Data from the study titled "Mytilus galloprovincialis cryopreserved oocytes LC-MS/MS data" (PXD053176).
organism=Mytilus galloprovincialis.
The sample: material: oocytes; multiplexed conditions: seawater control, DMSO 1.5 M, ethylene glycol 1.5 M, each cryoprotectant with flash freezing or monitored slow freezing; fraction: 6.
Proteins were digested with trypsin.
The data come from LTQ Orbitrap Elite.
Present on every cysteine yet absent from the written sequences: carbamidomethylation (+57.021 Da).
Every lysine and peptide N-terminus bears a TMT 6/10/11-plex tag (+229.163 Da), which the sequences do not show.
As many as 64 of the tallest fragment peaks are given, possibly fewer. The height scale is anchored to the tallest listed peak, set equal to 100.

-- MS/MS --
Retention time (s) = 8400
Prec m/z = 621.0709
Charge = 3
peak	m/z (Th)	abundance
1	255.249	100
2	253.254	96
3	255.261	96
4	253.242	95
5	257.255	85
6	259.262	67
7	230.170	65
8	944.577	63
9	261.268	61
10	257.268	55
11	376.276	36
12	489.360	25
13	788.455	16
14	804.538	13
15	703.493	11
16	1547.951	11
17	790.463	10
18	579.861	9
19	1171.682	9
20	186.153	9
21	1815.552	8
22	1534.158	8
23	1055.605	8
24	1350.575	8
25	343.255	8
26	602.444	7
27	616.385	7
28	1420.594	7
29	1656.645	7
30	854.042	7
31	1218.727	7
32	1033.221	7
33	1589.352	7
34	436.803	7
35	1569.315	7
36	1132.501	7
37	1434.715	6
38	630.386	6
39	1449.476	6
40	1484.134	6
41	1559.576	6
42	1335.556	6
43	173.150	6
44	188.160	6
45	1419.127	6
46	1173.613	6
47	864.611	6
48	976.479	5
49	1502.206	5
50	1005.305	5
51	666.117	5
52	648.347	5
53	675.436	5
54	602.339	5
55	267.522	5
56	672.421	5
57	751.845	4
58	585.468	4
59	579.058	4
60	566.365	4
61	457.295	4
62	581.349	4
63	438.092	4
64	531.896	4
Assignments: [(376.276, "y1+"), (489.360, "y2+"), (602.444, "y3+"), (703.493, "y4+"), (804.538, "y5+"), (581.349, "y8++"), (343.255, "b1+"), (944.577, "b4+"), (579.861, "b6++"), (630.386, "b7++"), (230.170, "tag ion")]
Sequences that fit:
1. LKEDLTTILK	99%
Mods: only the fixed ones | Formula: C77[13C]12H156N15[15N]3O23 | Monoisotopic mass: 1860.1904 Da | Mass error: +0.2 ppm | Explained intensity: 21% | Cleavages seen: 8 of 9 | Source protein: ELMO domain-containing protein (MGAL_10B034952, A0A8B6DTG1) | Position in protein: 287-296 | Protein's organism: Mytilus galloprovincialis | Order not shown by the fragments: E3-D4